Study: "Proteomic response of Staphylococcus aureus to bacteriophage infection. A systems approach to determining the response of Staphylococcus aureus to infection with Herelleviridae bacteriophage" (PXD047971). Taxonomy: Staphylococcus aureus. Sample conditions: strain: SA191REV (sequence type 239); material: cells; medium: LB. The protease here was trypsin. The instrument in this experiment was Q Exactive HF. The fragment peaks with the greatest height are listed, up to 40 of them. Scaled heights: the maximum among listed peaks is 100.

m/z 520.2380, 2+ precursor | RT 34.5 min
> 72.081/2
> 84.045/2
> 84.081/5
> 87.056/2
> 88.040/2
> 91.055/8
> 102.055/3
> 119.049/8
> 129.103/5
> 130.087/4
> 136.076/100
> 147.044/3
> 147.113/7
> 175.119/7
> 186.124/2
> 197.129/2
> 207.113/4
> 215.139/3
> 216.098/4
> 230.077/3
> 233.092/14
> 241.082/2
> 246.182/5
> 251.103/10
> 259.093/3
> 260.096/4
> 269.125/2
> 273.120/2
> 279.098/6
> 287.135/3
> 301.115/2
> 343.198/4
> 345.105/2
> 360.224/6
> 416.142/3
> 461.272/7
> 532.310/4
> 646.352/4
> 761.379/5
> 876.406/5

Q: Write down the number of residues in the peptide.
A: Peptide length = 9 residues.

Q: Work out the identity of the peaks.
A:
  72.081 immonium V
  84.081 immonium K-NH3
  87.056 immonium N
  88.040 immonium D
  129.103 y1-H2O
  130.087 y1-NH3
  136.076 immonium Y
  147.113 y1
  216.098 int(TN)
  230.077 int(DN)
  246.182 y2
  251.103 a2
  269.125 int(NAT-H2O)
  279.098 b2
  287.135 int(NAT)
  301.115 int(DNA)
  343.198 y3-NH3
  345.105 int(DDN)
  360.224 y3
  416.142 int(DDNA)
  461.272 y4
  532.310 y5
  646.352 y6
  761.379 y7
  876.406 y8

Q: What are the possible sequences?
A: YDDNATNVK, probability 0.99

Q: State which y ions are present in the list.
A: y1, y2, y3, y4, y5, y6, y7 and y8.